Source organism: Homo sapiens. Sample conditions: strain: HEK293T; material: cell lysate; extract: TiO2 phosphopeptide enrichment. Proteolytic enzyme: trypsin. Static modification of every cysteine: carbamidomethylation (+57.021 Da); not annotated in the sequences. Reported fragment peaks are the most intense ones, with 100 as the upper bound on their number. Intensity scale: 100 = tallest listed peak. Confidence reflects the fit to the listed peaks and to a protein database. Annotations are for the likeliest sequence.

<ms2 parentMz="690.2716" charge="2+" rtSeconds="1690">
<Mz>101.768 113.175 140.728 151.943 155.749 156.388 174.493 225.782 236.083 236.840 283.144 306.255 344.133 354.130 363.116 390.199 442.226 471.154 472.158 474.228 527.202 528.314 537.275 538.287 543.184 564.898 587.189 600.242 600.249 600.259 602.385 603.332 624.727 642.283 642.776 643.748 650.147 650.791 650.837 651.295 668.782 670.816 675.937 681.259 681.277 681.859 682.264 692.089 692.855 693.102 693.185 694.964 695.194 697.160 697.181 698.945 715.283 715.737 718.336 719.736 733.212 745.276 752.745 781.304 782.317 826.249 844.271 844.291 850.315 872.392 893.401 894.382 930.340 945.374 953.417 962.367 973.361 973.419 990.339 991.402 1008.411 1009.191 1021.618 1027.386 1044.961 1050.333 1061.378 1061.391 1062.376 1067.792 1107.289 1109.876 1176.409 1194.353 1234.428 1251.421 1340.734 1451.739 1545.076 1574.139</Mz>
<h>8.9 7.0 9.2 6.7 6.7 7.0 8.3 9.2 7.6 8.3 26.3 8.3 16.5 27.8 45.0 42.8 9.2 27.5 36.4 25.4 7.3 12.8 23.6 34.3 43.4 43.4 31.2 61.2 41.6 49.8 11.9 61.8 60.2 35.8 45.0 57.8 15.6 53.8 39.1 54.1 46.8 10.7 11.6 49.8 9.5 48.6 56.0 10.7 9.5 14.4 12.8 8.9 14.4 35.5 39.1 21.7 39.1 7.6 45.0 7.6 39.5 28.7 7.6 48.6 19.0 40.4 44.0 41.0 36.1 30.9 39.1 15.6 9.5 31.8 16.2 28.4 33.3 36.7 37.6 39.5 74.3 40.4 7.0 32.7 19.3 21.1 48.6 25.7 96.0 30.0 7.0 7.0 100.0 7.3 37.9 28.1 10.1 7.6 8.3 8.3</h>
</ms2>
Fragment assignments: {"a2": 344.133, "y4": 390.199, "y5": 537.275, "b4": 600.242, "parent-18^2+": 681.259, "b5-17": 826.249, "b6": 990.339, "y8": 1008.411, "b7": 1061.378, "b8": 1176.409, "y9-17": 1234.428, "y9": 1251.421}
First choice: KY[Phospho]DIY[Phospho]FADGK
Confidence: firm
Molecular formula: C58H84N12O23P2
Intensity explained: 20%
Backbone bonds with an ion: 7 of 9
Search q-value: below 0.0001
Protein: E3 ubiquitin-protein ligase ZNF598 (ZNF598, Q86UK7)
Position in protein: 97-106
Organism: Homo sapiens
Stretches of unproven order: D3-I4, G9-K10